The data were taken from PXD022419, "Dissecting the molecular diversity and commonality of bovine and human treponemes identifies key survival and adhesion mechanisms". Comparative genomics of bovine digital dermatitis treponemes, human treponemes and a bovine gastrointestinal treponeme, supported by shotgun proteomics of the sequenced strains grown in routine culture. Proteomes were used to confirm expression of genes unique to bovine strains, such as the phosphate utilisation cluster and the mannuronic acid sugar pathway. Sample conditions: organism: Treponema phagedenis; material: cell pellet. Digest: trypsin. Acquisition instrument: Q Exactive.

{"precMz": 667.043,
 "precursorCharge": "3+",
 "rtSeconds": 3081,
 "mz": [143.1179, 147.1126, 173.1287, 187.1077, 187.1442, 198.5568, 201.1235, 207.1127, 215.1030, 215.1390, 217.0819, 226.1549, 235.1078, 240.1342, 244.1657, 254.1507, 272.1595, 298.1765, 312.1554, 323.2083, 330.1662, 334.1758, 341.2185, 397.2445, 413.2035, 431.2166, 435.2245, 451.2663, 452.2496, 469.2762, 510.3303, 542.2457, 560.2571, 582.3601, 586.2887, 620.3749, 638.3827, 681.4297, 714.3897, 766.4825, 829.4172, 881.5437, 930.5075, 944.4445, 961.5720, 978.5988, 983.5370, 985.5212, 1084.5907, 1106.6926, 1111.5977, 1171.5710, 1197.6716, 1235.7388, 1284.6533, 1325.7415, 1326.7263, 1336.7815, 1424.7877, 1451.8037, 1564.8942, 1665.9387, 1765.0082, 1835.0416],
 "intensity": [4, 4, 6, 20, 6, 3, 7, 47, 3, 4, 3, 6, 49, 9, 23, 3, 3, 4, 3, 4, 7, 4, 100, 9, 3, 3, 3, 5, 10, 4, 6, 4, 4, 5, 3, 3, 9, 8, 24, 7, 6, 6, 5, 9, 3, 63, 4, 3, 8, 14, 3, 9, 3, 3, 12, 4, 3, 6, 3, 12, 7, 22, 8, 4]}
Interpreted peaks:
147.1126 → y1
173.1287 → int(VT-CO)
187.1442 → int(TL-CO)
201.1235 → int(VT)
207.1127 → a2
215.1390 → int(TL)
217.0819 → int(DT)
226.1549 → y2-H2O
235.1078 → b2
244.1657 → y2
254.1507 → int(AVT-H2O)
272.1595 → int(AVT)
298.1765 → int(PSI)
312.1554 → int(TLD-H2O)
323.2083 → y3-H2O
330.1662 → int(TLD)
334.1758 → b3
341.2185 → y3
397.2445 → int(PSIV)
431.2166 → int(TLDT)
435.2245 → b4
451.2663 → y4-H2O
452.2496 → y4-NH3
469.2762 → y4
510.3303 → int(PSIVI)
582.3601 → y5
638.3827 → int(PSIVIQ)
681.4297 → y6
881.5437 → y8
961.5720 → y9-NH3
978.5988 → y9
1106.6926 → y10
1235.7388 → y11
1336.7815 → y12
1451.8037 → y13
1564.8942 → y14
1665.9387 → y15
1765.0082 → y16
Ranked matches:
  YAVTLDTEKPSIVIQPPK (99%)
Calculated mass: 1998.1037 Da | Explained intensity: 75% | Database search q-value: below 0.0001 | Neutral mass: 1998.107 Da | Residues the ladder does not order: Y1-A2, S11-I12
Likely co-fragmented peptide: DVGDESILNIDDPEKANR, charge 3, m/z 667.32; its peaks: b2 215.1030, y6 714.3897, y7 829.4172, y8 944.4445, y10 1171.5710, y11 1284.6533